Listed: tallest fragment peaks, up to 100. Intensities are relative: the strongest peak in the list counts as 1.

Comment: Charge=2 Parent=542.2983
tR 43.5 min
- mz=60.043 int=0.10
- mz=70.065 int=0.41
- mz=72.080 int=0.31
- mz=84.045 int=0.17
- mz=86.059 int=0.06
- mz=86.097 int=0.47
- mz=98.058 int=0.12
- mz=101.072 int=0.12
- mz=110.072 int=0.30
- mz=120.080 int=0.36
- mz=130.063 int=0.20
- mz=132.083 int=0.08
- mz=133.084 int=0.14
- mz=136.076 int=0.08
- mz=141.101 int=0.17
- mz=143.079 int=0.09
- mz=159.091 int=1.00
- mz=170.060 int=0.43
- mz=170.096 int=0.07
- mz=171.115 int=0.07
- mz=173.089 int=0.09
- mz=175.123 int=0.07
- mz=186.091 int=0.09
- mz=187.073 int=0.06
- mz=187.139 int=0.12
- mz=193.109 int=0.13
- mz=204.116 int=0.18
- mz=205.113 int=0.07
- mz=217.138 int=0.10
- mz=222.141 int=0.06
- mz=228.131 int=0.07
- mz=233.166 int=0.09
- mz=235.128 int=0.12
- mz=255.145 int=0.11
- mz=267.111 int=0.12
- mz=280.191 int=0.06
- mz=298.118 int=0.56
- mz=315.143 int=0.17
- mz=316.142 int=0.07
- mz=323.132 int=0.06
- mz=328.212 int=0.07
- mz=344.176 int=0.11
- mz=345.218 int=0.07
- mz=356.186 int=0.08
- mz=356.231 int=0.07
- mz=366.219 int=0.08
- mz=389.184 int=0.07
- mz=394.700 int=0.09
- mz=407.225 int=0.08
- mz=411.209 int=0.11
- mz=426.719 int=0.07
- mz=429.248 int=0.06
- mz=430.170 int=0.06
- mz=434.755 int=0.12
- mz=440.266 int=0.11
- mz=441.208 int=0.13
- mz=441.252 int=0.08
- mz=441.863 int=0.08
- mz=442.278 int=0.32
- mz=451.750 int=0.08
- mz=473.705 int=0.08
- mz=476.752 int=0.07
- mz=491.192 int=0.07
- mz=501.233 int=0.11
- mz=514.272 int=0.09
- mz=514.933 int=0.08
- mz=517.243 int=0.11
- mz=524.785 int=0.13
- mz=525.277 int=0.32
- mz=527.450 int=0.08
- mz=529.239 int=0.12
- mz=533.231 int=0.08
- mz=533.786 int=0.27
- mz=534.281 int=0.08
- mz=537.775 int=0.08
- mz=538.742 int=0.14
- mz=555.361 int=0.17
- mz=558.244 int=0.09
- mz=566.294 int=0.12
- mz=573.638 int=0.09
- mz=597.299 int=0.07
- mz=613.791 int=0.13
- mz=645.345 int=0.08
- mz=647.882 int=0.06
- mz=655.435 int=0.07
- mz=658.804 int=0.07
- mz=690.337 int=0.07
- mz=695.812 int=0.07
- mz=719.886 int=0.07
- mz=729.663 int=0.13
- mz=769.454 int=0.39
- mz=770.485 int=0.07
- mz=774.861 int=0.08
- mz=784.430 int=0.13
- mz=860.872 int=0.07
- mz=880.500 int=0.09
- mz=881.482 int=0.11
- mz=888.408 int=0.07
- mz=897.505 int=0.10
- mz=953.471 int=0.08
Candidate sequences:
- WQDVLPVAR, 99%
Calculated mass: 1082.5873 Da | Precursor error: -4.8 ppm | Matched intensity: 36% | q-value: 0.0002 | Taxon: Homo sapiens | Observed mass: 1082.582 Da
Peak assignments: 345.22 is y3, 442.28 is y4, 555.36 is y5, 769.45 is y7, 897.51 is y8, 315.14 is b2, 430.17 is b3, 529.24 is b4, 880.50 is y8-NH3, 298.12 is b2-NH3, 533.79 is parent-NH3(2+), 70.07 is immonium P, 72.08 is immonium V, 84.05 is immonium Q-NH3, 86.10 is immonium L/I, 101.07 is immonium Q, 159.09 is immonium W

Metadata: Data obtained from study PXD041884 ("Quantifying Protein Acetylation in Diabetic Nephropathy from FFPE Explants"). Species sampled: Homo sapiens. Protease: trypsin. Fragmentation: CID; instrument: 6550 iFunnel Q-TOF LC/MS.